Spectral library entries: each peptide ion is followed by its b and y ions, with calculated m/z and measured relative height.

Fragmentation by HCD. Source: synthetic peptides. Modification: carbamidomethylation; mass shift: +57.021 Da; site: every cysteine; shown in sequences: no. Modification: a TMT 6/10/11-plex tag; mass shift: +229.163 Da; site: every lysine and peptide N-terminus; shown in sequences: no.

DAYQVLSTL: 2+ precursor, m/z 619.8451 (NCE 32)
132.102(50) y1
233.150(260) y2
320.182(50) y3
345.197(10) b1
416.234(90) b2
433.266(20) y4
579.298(220) b3
707.356(1000) b4
806.425(920) b5
919.509(360) b6
1006.541(100) b7

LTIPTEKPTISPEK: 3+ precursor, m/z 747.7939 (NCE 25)
343.254(286) b1
376.276(143) y1
444.302(143) b2
557.386(571) b3
602.371(286) y3
621.397(1000) b7++
679.426(428) y8++
689.403(286) y4
776.989(428) b10++
820.505(286) b11++
842.998(1000) y11++
884.529(143) b6
933.553(143) b13++
950.064(286) y13++
1000.588(286) y7

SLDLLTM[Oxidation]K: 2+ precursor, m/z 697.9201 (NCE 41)
317.202(300) b1
376.276(220) y1
430.286(120) b2
523.311(10) y2
545.313(1000) b3
624.359(20) y3
658.397(380) b4
771.481(190) b5
872.529(70) b6

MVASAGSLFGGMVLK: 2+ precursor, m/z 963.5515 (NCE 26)
361.211(310) b1
376.276(1000) y1
460.279(570) b2
489.360(470) y2
531.316(530) b3
588.428(230) y3
618.348(350) b4
689.385(420) b5
746.407(190) b6
776.490(250) y5
833.512(510) y6
946.523(380) b8
980.580(500) y7
1093.591(480) b9
1180.696(190) y9
1237.718(430) y10
1308.755(260) y11
1338.675(210) b12
1395.787(370) y12
1437.743(230) b13
1466.824(400) y13
1550.827(320) b14
1565.892(230) y14

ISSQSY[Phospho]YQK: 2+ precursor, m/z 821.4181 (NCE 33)
343.254(710) b1
376.276(1000) y1
430.286(300) b2
504.334(140) y2
517.318(130) b3
645.377(150) b4
667.398(130) y3
732.409(130) b5
910.427(40) y4
975.439(30) b6
997.459(80) y5
1138.502(30) b7
1212.550(30) y7
1299.582(110) y8

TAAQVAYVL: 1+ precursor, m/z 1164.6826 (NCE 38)
231.170(10) y2
331.218(260) b1
402.255(400) b2
473.292(540) b3
601.351(1000) b4
700.419(460) b5
771.456(410) b6
934.520(100) b7
1033.588(20) b8

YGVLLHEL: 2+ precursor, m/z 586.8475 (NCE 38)
132.102(20) y1
261.145(10) y2
393.234(60) b1
398.203(210) y3
450.255(110) b2
456.779(180) b6++
511.287(20) y4
549.323(500) b3
662.407(1000) b4
775.492(850) b5
912.550(10) b6